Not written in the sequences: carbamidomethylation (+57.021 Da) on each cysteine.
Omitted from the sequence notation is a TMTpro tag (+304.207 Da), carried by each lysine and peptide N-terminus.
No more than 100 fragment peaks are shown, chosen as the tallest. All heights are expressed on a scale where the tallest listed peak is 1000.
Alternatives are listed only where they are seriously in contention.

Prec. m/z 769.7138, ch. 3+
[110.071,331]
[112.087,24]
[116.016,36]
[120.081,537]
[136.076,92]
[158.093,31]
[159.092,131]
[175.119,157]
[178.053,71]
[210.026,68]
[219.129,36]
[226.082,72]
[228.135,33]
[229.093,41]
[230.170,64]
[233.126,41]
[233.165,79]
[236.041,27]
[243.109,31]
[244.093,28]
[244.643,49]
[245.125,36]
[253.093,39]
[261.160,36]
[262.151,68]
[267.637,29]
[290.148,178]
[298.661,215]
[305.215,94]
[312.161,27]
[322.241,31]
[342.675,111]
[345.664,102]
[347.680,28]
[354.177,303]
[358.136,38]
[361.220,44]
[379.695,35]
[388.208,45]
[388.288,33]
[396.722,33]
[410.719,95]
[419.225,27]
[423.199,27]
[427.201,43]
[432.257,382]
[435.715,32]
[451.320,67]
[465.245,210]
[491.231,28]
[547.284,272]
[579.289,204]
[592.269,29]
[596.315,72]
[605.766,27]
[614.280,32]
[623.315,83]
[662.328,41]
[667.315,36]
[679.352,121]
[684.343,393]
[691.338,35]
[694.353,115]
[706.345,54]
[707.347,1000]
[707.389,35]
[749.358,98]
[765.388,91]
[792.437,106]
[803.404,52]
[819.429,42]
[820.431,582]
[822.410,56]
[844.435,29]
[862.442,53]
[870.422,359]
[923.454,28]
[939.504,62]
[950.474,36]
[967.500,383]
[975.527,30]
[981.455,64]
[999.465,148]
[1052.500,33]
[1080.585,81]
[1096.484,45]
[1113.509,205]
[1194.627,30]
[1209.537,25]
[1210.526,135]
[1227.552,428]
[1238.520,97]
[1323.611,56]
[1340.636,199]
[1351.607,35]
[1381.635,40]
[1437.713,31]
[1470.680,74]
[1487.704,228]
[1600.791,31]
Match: CNQIFINNEWHDAVSR
Confidence: 0.99
Calculated monoisotopic mass: 2306.1187 Da; Mass error: +0.4 ppm; Intensity explained: 74%; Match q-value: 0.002; Source protein: Aldehyde dehydrogenase, mitochondrial (Aldh2, P47738); Location: 38-53; Taxon: Mus musculus; Termini: one end was not made by the enzyme
Fragment ions: imm. H = 110.071, imm. R-17 = 112.087, imm. F = 120.081, y1-17 = 158.093, imm. W = 159.092, y1 = 175.119, NE-18 internal = 226.082, IN internal = 228.135, NN internal = 229.093, IF-28 internal = 233.165, NQ internal = 243.109, NE internal = 244.093, y2-17 = 245.125, HD internal = 253.093, IF internal = 261.160, y2 = 262.151, whole tag = 305.215, y6(2+) = 342.675, NNE internal = 358.136, y3 = 361.220, HDAV internal = 423.199, y7-17(2+) = 427.201, y4 = 432.257, y7(2+) = 435.715, b1 = 465.245, y8-18(2+) = 491.231, y5 = 547.284, b2 = 579.289, y10-17(2+) = 605.766, y10(2+) = 614.280, y6-17 = 667.315, a3 = 679.352, y6 = 684.343, b3 = 707.347, a4 = 792.437, b4-17 = 803.404, b4 = 820.431, y7 = 870.422, a5 = 939.504, b5-17 = 950.474, b5 = 967.500, y8-18 = 981.455, y8 = 999.465, b6 = 1080.585, y9-17 = 1096.484, y9 = 1113.509, b7 = 1194.627, y10-18 = 1209.537, y10-17 = 1210.526, y10 = 1227.552, y11-17 = 1323.611, y11 = 1340.636, b9 = 1437.713, y12-17 = 1470.680, y12 = 1487.704, y13 = 1600.791

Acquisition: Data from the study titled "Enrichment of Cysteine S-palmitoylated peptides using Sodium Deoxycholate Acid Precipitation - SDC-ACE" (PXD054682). The study covers Acyrthosiphon pisum and Mus musculus. The sample: material: tissue membrane protein fraction (pooled TMT mix of six tissues); tmt channels: kidney, heart, brain, liver, brown adipose tissue, white adipose tissue (2 replicates each), tissue mixture; extract: SDC-ACE enriched de-palmitoylated peptides; method: TMTpro labelling, high pH RP fractionation, Orbitrap Exploris 480, HCD; fraction: high pH fraction 04. The digest was prepared with trypsin. Acquired with HCD fragmentation.